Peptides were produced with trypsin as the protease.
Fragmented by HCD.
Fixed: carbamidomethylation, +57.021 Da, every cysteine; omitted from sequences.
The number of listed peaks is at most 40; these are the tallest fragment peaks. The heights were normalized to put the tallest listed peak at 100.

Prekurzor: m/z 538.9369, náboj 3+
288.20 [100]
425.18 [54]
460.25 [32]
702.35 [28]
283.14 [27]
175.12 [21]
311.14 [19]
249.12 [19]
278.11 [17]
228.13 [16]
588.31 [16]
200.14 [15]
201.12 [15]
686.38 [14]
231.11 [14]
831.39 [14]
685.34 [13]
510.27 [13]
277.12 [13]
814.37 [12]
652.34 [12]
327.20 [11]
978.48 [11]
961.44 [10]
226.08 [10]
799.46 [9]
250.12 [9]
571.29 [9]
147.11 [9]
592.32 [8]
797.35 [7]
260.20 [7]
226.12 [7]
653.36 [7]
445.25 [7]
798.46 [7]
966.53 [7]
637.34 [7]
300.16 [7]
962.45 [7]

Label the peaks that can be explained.
288.20: y2, 425.18: b3, 460.25: y4, 702.35: y6, 283.14: a2, 175.12: y1, 311.14: b2, 249.12: internal FE-CO, 278.11: internal YN, 228.13: internal NL, 588.31: y5, 200.14: internal NL-CO, 831.39: y7, 277.12: internal FE, 814.37: y7-NH3, 327.20: internal NLV, 961.44: y8-NH3, 637.34: b5

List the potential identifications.
FYNLVFENQGDLR, 0.99

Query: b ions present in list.
b2, b3 and b5.